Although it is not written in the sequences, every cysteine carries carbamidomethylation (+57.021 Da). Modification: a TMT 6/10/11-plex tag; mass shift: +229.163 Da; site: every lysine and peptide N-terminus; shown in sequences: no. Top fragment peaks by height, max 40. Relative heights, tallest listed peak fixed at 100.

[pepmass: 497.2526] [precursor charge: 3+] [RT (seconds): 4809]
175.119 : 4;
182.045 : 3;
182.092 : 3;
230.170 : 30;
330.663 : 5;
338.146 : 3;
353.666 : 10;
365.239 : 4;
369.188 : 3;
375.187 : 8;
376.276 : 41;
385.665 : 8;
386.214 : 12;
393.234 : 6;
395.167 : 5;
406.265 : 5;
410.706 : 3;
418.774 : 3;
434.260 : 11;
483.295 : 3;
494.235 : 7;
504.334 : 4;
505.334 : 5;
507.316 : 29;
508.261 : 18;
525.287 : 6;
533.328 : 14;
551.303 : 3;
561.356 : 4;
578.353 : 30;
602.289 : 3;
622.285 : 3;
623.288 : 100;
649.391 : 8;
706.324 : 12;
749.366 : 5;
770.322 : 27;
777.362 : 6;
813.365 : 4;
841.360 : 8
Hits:
  YDDM(ox)AAAMK, probability 0.99
Calculated mass: 1488.7358 Da | Mass error: +0.1 ppm | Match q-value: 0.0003 | Taxon: Sus scrofa
Peak labels: 230.170 [cleaved tag] | 365.239 [a1] | 376.276 [y1] | 393.234 [b1] | 507.316 [y2] | 508.261 [b2] | 578.353 [y3] | 623.288 [b3] | 649.391 [y4] | 706.324 [b4-CH4SO] | 770.322 [b4] | 777.362 [b5-CH4SO] | 813.365 [a5] | 841.360 [b5]

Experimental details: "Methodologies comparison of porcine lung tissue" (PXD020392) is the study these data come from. The sample material stems from Sus scrofa domesticus. The sample: material: lung tissue; tmt mix: control and hydrogen sulfide inhalation lung samples; fraction: fraction 4. Proteins were proteolysed with trypsin. Spectra from Orbitrap Fusion Lumos, fragmentation method HCD.